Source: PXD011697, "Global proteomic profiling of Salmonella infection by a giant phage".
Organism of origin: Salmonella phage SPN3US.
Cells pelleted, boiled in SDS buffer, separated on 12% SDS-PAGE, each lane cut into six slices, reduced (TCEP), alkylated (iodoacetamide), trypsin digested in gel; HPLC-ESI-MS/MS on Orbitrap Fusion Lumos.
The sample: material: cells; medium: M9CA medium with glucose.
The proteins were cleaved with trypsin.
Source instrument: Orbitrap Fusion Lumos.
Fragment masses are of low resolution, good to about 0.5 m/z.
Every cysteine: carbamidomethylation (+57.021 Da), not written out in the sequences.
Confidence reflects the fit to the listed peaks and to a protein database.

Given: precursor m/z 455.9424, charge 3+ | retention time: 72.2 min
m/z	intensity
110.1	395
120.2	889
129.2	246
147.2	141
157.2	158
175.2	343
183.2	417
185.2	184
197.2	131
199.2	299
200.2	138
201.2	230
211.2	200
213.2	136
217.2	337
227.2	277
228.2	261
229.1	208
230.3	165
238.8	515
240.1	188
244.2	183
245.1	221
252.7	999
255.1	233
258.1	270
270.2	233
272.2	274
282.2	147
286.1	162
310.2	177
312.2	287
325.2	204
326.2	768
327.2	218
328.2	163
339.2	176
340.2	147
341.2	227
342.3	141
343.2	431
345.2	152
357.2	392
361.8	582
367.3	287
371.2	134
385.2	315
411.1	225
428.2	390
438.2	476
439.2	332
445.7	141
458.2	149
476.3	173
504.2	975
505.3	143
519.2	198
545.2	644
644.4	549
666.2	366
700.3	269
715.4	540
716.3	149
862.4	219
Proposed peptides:
* RLPHFAVSIAVR | 0.99
Modified residues: none
Formula: C63H104N20O14
Monoisotopic mass: 1364.8041 Da
Mass error: +0.9 ppm
Matched intensity: 45%
Bond coverage: 9 of 11
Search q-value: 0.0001
Observed mass: 1364.805 Da
Order not fixed by the main ion series: R1-L2, A10-V11
Assignments: 175.2 y1 | 345.2 y3 | 458.2 y4 | 545.2 y5 | 644.4 y6 | 715.4 y7 | 862.4 y8 | 270.2 b2 | 367.3 b3 | 504.2 b4 | 252.7 b4²⁺ | 326.2 b5²⁺ | 361.8 b6²⁺ | 411.1 b7²⁺ | 445.7 b8-H2O²⁺ | 339.2 a3 | 476.3 a4 | 110.1 imm(H) | 120.2 imm(F) | 505.3 b4 M+1 | 716.3 y7 M+1